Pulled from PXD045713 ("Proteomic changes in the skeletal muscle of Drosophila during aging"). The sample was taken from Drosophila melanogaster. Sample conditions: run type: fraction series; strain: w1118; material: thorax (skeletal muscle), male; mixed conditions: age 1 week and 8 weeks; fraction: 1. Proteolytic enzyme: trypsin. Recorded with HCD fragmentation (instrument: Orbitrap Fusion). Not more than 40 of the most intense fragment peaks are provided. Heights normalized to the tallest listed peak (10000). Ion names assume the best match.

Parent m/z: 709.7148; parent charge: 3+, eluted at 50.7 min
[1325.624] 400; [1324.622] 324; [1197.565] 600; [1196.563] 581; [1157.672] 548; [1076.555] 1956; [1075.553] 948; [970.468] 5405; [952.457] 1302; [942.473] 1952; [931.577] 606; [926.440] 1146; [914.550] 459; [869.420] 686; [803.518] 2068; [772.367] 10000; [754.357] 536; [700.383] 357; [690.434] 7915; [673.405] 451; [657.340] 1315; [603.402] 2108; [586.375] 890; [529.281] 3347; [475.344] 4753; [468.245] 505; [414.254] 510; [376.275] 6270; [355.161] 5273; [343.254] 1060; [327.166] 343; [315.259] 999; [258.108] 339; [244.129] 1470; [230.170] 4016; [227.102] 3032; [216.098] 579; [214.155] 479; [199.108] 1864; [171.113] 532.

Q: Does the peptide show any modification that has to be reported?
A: Yes. Mods: a TMT 6/10/11-plex tag on the N-terminus and a TMT 6/10/11-plex tag on K15.

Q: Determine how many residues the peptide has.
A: Length: 15 residues.

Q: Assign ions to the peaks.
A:
mz,ion
376.275,y1 +K(+229.16)
475.344,y2 +V
603.402,y3 +Q
690.434,y4 +S
803.518,y5 +I
931.577,y6 +Q
1157.672,y8 +PE
414.254,b2 +(+229.16)-PS
529.281,b3 +D
657.340,b4 +Q
772.367,b5 +D
869.420,b6 +P
970.468,b7 +T
1196.563,b9 +PE
1324.622,b10 +Q
586.375,y3-NH3
673.405,y4-NH3
914.550,y6-NH3
754.357,b5-H2O
952.457,b7-H2O
942.473,a7
171.113,internal-PT-CO
199.108,internal-PT
216.098,internal-SQ
227.102,internal-PE
258.108,internal-EQ
355.161,internal-PEQ
468.245,internal-PEQI
230.170,intact tag
1197.565,b9 isotope
1325.624,b10 isotope

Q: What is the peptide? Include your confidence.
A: (+229.16)-PSDQDPTPEQISQVK(+229.16) 99%

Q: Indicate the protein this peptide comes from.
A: AT29938p (CG32407, Q8T8U3), residues 2 to 16; it is shared, with other genes numbering 1.

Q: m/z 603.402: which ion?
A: The signal at m/z 603.402 corresponds to y3, namely the last 3 residues (QVK), charge 1+.

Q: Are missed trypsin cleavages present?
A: The peptide contains none.

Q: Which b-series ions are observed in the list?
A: b2, b3, b4, b5, b6, b7, b9 and b10.